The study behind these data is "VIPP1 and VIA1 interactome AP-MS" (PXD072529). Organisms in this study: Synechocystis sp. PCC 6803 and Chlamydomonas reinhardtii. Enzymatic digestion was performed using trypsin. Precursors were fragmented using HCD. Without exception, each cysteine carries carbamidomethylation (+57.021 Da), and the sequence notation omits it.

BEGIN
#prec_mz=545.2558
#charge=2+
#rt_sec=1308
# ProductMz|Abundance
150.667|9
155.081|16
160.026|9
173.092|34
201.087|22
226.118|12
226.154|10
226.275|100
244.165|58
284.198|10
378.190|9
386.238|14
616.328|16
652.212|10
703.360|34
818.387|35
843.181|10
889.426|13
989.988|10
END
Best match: EAADSTEAAPK
Confidence in the match: 0.99
Other possibilities: none close
Mods: none; Elemental formula: C44H72N12O20; Monoisotopic mass: 1088.4986 Da; Error: -1.4 ppm; Explained intensity: 55%; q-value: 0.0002; Protein: Bacterial surface antigen (D15) domain-containing protein (CHLRE_09g388097v5, A0A2K3DDY0); Taxon: Chlamydomonas reinhardtii; Order taken from the database: E1-A2, T6-E7, P10-K11
Fragment ions:
y2: 244.165
y4: 386.238
y6: 616.328
y7: 703.360
y8: 818.387
y9: 889.426
b2: 201.087
y2-H2O: 226.154
a2: 173.092